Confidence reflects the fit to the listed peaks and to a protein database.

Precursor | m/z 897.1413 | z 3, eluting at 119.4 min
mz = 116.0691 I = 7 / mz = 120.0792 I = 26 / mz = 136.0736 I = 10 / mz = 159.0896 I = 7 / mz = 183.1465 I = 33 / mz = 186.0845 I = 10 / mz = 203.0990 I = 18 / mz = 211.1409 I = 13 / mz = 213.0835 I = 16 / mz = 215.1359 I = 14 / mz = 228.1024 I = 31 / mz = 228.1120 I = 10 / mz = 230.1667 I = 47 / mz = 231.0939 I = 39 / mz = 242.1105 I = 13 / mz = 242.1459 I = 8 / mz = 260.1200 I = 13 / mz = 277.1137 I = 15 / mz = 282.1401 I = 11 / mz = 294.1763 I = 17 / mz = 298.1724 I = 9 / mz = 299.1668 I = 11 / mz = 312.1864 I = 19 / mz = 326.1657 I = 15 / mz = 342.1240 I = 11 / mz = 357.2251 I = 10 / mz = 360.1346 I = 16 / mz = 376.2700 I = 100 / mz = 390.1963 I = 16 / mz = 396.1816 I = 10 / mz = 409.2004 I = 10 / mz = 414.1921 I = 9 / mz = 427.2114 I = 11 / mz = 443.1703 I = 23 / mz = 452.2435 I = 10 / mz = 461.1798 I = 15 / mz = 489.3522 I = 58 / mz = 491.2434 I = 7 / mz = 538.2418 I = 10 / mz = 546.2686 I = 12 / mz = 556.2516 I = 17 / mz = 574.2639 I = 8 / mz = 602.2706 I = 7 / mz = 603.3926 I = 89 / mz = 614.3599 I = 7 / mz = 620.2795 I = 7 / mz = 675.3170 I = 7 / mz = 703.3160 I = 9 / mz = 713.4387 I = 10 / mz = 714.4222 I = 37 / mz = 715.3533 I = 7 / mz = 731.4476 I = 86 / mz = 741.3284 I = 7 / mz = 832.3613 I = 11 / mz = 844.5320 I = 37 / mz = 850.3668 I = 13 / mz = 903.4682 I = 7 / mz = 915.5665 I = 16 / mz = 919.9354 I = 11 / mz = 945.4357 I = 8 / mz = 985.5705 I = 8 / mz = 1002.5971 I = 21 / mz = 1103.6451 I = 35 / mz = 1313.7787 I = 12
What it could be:
  TEETLFEIQGIDPITSAIQNLK[+229.1629] [0.99]
Modified residues: a TMT 6/10/11-plex tag on K22
Elemental formula: C117[13C]4H198N27[15N]O40
Monoisotopic mass: 2688.4425 Da
Precursor mass error: -15.0 ppm
Explained intensity: 84%
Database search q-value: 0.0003
From protein: TRAF family member-associated NF-kappa-B activator (Tank, P70347)
Residues: 316-337
Taxon: Mus musculus
What each peak is: 120.0792 = imm F; 183.1465 = PI-CO internal; 186.0845 = QG internal; 203.0990 = a2; 211.1409 = PI internal; 213.0835 = b2-H2O; 215.1359 = TL internal; 230.1667 = tag ion; 231.0939 = b2; 242.1105 = TSA-H2O internal; 242.1459 = IQ internal; 260.1200 = TSA internal; 277.1137 = FE internal; 294.1763 = PIT-H2O internal; 299.1668 = IQG internal; 312.1864 = PIT internal; 326.1657 = IDP internal; 342.1240 = b3-H2O; 360.1346 = b3; 376.2700 = y1; 390.1963 = LFE internal; 414.1921 = QGID internal; 427.2114 = DPIT internal; 443.1703 = b4-H2O; 461.1798 = b4; 489.3522 = y2; 491.2434 = ETLF internal; 546.2686 = a5; 556.2516 = b5-H2O; 574.2639 = b5; 603.3926 = y3; 703.3160 = b6-H2O; 713.4387 = y4-H2O; 714.4222 = y4-NH3; 731.4476 = y4; 832.3613 = b7-H2O; 844.5320 = y5; 850.3668 = b7; 915.5665 = y6; 945.4357 = b8-H2O; 985.5705 = y7-NH3; 1002.5971 = y7; 1103.6451 = y8; 1313.7787 = y10

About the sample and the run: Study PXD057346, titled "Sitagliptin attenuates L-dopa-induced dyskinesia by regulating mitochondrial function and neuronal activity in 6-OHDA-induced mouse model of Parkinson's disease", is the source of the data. Sample organism: Mus musculus. The sample: run type: fraction series; material: striatum; mixed conditions: vehicle + L-dopa and sitagliptin + L-dopa; fraction: fraction 05. Protease used: trypsin. Data were collected with HCD fragmentation on Orbitrap Exploris 240.